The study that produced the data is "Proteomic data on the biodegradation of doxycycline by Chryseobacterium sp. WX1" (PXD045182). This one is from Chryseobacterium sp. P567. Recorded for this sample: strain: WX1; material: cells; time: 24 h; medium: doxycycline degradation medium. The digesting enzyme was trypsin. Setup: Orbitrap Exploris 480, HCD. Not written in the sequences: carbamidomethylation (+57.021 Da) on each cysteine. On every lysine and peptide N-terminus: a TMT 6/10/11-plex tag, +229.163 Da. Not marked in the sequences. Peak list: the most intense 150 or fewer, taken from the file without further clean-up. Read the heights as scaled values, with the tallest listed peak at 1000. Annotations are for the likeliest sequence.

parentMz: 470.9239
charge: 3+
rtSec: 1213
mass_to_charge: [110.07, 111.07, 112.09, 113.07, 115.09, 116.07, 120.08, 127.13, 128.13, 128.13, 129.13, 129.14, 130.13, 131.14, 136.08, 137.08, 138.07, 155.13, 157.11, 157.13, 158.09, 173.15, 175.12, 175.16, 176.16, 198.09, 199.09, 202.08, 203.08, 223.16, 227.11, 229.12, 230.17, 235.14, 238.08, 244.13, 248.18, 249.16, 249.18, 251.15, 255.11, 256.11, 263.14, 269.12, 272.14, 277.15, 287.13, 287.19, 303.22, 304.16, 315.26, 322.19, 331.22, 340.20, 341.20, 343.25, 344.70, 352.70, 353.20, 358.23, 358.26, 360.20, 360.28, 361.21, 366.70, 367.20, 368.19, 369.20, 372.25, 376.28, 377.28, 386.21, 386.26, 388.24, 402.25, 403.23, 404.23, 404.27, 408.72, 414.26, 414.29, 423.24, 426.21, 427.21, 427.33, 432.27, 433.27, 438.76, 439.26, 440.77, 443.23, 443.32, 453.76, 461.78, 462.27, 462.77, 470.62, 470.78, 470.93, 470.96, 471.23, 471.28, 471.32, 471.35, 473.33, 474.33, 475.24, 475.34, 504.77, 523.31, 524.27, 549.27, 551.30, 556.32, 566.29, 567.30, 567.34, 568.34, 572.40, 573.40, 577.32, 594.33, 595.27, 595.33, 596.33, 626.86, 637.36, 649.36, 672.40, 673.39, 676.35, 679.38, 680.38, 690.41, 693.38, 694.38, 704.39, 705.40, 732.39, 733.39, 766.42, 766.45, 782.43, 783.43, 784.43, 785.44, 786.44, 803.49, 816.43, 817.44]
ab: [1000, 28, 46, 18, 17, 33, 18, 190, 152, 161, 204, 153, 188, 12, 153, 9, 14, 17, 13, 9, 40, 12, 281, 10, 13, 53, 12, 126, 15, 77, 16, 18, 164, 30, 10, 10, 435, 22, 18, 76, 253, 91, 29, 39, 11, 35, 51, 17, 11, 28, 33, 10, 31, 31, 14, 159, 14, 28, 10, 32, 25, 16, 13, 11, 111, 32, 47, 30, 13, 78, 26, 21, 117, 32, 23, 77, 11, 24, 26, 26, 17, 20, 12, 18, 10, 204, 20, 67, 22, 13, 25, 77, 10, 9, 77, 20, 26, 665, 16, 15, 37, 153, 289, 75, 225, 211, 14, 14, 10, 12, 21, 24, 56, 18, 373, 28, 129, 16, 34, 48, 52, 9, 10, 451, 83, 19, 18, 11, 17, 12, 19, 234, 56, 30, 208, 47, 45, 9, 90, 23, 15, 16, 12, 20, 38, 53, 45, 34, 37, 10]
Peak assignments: 175.12 (y(1)), 304.16 (y(2)), 403.23 (y(3)), 566.29 (y(4)), 679.38 (y(5)), 816.43 (y(6)), 408.72 (y(6)^2+), 331.22 (b(1)), 432.27 (b(2)), 595.33 (b(3)), 732.39 (b(4)), 366.70 (b(4)^2+), 423.24 (b(5)^2+), 504.77 (b(6)^2+), 157.11 (y(1)-18), 158.09 (y(1)-17), 287.13 (y(2)-17), 549.27 (y(4)-17), 414.26 (b(2)-18), 577.32 (b(3)-18), 303.22 (a(1)), 404.27 (a(2)), 567.34 (a(3)), 704.39 (a(4)), 470.93 (parent^3+), 223.16 (internal HI-28), 229.12 (internal VE), 235.14 (internal YV-28), 249.16 (internal IY-28), 251.15 (internal HI), 263.14 (internal YV), 277.15 (internal IY), 110.07 (H immonium), 112.09 (R-17 immonium), 136.08 (Y immonium), 230.17 (whole tag), 127.13 (reporter), 128.13 (reporter), 128.13 (reporter), 129.13 (reporter), 129.14 (reporter), 130.13 (reporter), 131.14 (reporter), 111.07 (H immonium isotope), 137.08 (Y immonium isotope), 367.20 (b(4)^2+ isotope), 404.23 (y(3) isotope), 433.27 (b(2) isotope), 567.30 (y(4) isotope), 568.34 (a(3) isotope), 596.33 (b(3) isotope), 680.38 (y(5) isotope), 733.39 (b(4) isotope), 817.44 (y(6) isotope)
Call: TTYHIYVER
Match confidence: firm
Calculated monoisotopic mass: 1409.7506 Da
Mass error: -0.5 ppm
Bonds covered: 8 of 8
Neutral mass: 1409.750 Da
Order not shown by the fragments: none